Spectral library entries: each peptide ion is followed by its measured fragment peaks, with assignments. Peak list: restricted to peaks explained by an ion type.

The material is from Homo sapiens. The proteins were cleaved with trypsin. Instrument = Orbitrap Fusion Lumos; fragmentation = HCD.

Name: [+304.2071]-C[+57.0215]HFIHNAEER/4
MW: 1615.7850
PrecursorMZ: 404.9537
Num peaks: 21
110.071 100 immonium H
120.081 28 immonium F
158.093 19 y1-NH3+
175.119 64 y1+
285.135 7 int. HF
301.656 27 b2++
304.162 30 y2+
305.214 18 tag ion
375.190 19 b3++
378.175 9 y6++
415.194 9 y3-H2O+
433.204 14 y3+
437.251 9 a1+
465.245 26 b1+
504.241 19 y4+
601.257 13 y5-NH3+
602.304 31 b2+
618.284 21 y5+
749.372 11 b3+
755.343 7 y6+
862.456 7 b4+
Chance of being right: 99%

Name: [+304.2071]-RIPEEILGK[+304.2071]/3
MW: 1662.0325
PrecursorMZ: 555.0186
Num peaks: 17
231.161 16 b1++
400.751 25 b4++
451.320 23 y1+
465.273 82 b5++
508.342 100 y2+
521.815 38 b6++
557.374 35 b2-NH3+
578.357 34 b7++
621.426 61 y3+
734.510 23 y4+
912.512 38 b5-NH3+
929.538 42 b5+
1042.622 30 b6+
1089.648 21 y7+
1127.711 23 a7+
1155.707 29 b7+
1212.728 18 b8+
Chance of being right: 99%

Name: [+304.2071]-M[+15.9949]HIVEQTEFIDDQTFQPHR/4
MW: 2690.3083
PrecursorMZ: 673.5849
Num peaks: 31
110.071 23 immonium H
120.081 64 immonium F
175.119 35 y1+
205.119 13 y3++
231.061 10 int. DD
235.119 11 int. PH
295.158 36 b2++
351.700 37 b3++
401.234 18 b4++
409.230 100 y3+
452.250 17 b1+
465.756 34 b5++
525.311 18 b2-CH4SO+
529.785 36 b6++
537.289 29 y4+
571.304 44 b2-H2O+
580.309 23 b7++
589.309 57 b2+
635.825 42 b8-H2O++
644.830 57 b8++
684.357 53 y5+
702.393 16 b3+
718.364 30 b9++
785.405 46 y6+
801.462 24 b4+
896.438 22 y7-NH3+
913.463 20 y7+
930.504 11 b5+
1028.490 21 y8+
1143.516 43 y9+
1256.601 12 y10+
Chance of being right: 99%

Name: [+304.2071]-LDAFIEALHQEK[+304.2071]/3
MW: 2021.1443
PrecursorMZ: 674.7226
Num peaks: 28
110.071 55 immonium H
120.081 12 immonium F
243.134 9 int. IE
266.125 13 int. HQ
305.214 9 tag ion
418.299 14 b1+
423.244 52 y4++
451.320 38 y1+
479.786 7 y5++
497.282 15 y10+++
533.326 24 b2+
580.363 61 y2+
604.363 37 b3+
669.050 8 prec-NH3+++
669.382 13 prec-NH3+++ iso1
690.410 9 y3-H2O+
691.395 23 y3-NH3+
708.421 68 y3+
723.437 8 a4+
751.431 100 b4+
845.480 50 y4+
864.515 36 b5+
958.564 12 y5+
993.557 45 b6+
1029.601 10 y6+
1064.594 66 b7+
1158.642 9 y7+
1177.678 33 b8+
Chance of being right: 99%

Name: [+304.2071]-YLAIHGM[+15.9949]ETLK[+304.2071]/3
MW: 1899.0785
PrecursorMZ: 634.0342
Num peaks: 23
110.071 70 immonium H
136.076 11 immonium Y
195.088 11 int. HG
305.214 12 tag ion
451.320 58 y1+
451.775 33 b5++
468.278 16 b1+
480.286 43 b6++
536.310 25 y7-CH4SO++
564.405 30 y2+
568.309 21 y7++
581.363 25 b2+
612.701 42 prec-CH4SO+++
618.325 12 b8++
652.400 93 b3+
659.844 15 b9-H2O++
665.452 29 y3+
765.483 100 b4+
794.495 24 y4+
877.531 17 y5-CH4SO+
934.553 52 y6-CH4SO+
998.551 20 y6+
1071.611 14 y7-CH4SO+
Chance of being right: 99%